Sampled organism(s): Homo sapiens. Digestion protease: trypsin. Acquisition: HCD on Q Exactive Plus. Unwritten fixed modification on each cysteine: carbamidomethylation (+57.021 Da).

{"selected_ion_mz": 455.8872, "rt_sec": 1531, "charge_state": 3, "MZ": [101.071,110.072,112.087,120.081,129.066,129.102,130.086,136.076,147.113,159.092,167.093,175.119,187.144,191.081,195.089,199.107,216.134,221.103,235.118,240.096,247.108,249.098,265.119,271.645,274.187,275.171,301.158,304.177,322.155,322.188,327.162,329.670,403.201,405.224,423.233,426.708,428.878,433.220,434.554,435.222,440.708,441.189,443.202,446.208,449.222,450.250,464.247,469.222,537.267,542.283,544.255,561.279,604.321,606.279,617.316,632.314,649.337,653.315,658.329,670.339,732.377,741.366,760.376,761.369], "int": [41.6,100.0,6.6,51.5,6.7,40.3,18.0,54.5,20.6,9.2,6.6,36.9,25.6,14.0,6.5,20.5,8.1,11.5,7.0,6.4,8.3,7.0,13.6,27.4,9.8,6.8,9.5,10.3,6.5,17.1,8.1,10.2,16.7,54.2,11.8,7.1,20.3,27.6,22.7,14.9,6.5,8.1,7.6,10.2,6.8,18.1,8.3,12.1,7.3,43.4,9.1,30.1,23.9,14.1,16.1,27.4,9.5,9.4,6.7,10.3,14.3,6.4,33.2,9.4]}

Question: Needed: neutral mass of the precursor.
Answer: Result 1364.640 Da; calc: (m/z − 1.00728) × 3.

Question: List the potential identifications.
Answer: RFEQAQHM[+15.9949]FR (0.99)

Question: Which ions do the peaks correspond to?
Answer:
| m/z | ion |
|---|---|
| 175.119 | y1 |
| 322.188 | y2 |
| 469.222 | y3 |
| 235.118 | y3^2+ |
| 606.279 | y4 |
| 304.177 | b2 |
| 433.220 | b3 |
| 561.279 | b4 |
| 632.314 | b5 |
| 760.376 | b6 |
| 449.222 | b7^2+ |
| 542.283 | y4-CH4SO |
| 670.339 | y5-CH4SO |
| 544.255 | b4-NH3 |
| 440.708 | b7-NH3^2+ |
| 405.224 | a3 |
| 604.321 | a5 |
| 732.377 | a6 |
| 434.554 | precursor-CH4SO^3+ |
| 101.071 | imm Q |
| 110.072 | imm H |
| 112.087 | imm R-NH3 |
| 120.081 | imm F |

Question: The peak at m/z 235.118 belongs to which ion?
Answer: m/z 235.118 is assigned as y3^2+, that is, the last 3 residues (MFR), charge 2+.

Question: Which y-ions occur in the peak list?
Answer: y1, y2, y3 and y4.